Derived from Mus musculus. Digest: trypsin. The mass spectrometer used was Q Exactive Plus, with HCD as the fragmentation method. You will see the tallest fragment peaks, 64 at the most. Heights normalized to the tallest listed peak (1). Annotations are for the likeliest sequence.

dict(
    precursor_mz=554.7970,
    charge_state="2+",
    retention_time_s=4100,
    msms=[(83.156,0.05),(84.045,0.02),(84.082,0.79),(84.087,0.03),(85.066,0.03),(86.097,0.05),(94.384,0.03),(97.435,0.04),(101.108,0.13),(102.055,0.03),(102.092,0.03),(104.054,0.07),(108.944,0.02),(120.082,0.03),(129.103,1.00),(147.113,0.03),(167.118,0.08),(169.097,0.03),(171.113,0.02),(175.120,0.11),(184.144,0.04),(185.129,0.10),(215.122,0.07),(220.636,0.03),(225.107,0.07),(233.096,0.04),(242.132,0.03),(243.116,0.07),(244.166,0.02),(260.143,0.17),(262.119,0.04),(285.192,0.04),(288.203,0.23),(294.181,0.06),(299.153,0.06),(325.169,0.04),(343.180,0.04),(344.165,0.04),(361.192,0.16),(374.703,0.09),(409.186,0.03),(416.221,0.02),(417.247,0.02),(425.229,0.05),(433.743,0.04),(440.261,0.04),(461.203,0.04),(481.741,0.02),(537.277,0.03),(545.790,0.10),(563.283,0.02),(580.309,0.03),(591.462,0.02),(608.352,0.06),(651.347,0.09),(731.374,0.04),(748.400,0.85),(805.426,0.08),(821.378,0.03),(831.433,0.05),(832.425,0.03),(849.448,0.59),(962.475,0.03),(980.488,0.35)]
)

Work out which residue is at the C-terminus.
Arginine (R).

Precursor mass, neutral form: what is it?
Neutral mass: 1107.579 Da; formula: (m/z − 1.00728) × 2.

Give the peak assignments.
175.120  y(1) +R
288.203  y(2) +I
417.247  y(3) +E
580.309  y(4) +Y
651.347  y(5) +A
748.400  y(6) +P
374.703  y(6)²⁺
849.448  y(7) +T
425.229  y(7)²⁺
980.488  y(8) +M
260.143  b(2) +KM
361.192  b(3) +T
563.283  y(4)-NH3
731.374  y(6)-NH3
831.433  y(7)-H2O
832.425  y(7)-NH3
416.221  y(7)-H2O²⁺
962.475  y(8)-H2O
481.741  y(8)-H2O²⁺
242.132  b(2)-H2O
243.116  b(2)-NH3
343.180  b(3)-H2O
344.165  b(3)-NH3
101.108  a(1)
545.790  parent-H2O²⁺
169.097  internal PA
233.096  internal MT
461.203  internal PAYE
84.045  E-H2O immonium
84.082  K-NH3 immonium
86.097  L/I immonium
102.055  E immonium
104.054  M immonium

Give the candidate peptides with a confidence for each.
KMTPAYEIR (very strong)

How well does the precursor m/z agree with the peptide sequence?
Calculation gives m/z 554.7946, hence an error of +4.3 ppm.